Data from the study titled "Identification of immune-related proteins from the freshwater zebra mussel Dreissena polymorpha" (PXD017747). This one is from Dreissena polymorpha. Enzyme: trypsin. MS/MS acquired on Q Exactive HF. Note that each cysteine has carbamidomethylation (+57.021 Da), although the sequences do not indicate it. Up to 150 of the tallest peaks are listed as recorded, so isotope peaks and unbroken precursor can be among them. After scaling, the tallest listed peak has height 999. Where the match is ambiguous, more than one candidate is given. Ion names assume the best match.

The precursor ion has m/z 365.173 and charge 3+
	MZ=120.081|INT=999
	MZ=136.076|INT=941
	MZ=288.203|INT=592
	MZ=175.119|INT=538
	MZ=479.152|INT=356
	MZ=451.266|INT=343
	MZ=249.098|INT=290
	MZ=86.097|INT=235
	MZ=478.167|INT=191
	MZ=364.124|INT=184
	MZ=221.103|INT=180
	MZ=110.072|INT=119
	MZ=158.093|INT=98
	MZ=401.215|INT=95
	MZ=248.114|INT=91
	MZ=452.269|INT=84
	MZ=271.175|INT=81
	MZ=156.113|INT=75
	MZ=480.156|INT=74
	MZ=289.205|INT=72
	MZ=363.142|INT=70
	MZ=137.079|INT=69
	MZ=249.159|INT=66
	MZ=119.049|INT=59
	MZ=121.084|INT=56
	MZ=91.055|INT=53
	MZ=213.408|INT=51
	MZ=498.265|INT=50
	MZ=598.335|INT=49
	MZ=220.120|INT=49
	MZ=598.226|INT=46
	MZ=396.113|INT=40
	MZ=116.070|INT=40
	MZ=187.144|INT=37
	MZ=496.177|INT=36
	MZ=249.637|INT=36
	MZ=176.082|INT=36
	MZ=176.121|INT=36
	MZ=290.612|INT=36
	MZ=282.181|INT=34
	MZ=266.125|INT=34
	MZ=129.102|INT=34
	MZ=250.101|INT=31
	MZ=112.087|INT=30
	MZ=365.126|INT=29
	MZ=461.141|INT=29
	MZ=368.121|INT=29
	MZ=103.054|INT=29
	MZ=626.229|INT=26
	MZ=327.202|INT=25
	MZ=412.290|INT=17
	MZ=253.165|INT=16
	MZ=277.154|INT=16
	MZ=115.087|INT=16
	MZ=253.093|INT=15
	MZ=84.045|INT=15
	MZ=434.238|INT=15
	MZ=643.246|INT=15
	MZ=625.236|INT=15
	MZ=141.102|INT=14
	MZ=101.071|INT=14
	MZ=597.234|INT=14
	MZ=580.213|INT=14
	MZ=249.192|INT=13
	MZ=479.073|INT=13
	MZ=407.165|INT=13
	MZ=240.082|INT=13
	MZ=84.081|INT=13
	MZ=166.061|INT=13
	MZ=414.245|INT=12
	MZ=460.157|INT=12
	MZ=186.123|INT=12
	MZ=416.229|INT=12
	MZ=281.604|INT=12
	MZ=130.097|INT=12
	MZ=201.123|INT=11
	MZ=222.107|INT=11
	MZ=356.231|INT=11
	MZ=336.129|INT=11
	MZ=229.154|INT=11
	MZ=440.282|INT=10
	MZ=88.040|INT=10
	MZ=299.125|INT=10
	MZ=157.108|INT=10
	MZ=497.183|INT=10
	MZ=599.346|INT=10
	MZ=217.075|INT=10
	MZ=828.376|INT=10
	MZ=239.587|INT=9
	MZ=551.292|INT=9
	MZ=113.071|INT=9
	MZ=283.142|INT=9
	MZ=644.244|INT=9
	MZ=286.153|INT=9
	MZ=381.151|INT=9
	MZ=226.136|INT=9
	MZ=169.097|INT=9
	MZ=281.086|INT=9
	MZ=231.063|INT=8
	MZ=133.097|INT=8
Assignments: y1 +R at 175.12, y2 +L at 288.20, y3 +Y at 451.27, y3^2 at 226.14, y4 +F at 598.34, b2 +QH at 266.13, b3 +D at 381.15, b4 +D at 496.18, b5 +F at 643.25, y1-18 at 157.11, y1-17 at 158.09, y2-17 at 271.18, y3-17 at 434.24, b2-18 at 248.11, b2-17 at 249.10, b3-18 at 363.14, b4-18 at 478.17, b4-17 at 479.15, b4-18^2 at 239.59, b4-17^2 at 240.08, b5-18 at 625.24, a1 at 101.07, int. DD at 231.06, int. YL-28 at 249.16, int. HD at 253.09, int. YL at 277.15, int. HDD at 368.12, Imm-Q-17 at 84.05, Imm-L/I at 86.10, Imm-D at 88.04, Imm-H at 110.07, Imm-R-17 at 112.09, Imm-F at 120.08, Imm-Y at 136.08, Imm-F isotope at 121.08, Imm-Y isotope at 137.08, y1 isotope at 176.12, y2 isotope at 289.21, y3 isotope at 452.27, b4-17 isotope at 480.16, b4 isotope at 497.18, b5 isotope at 644.24
Likeliest peptide: QHDDFYLR, probability 0.99
Modified residues: none | Monoisotopic mass: 1092.4989 Da | Cleavages seen: 6 of 7 | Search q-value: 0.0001 | Precursor neutral mass: 1092.497 Da | Order taken from the database: Q1-H2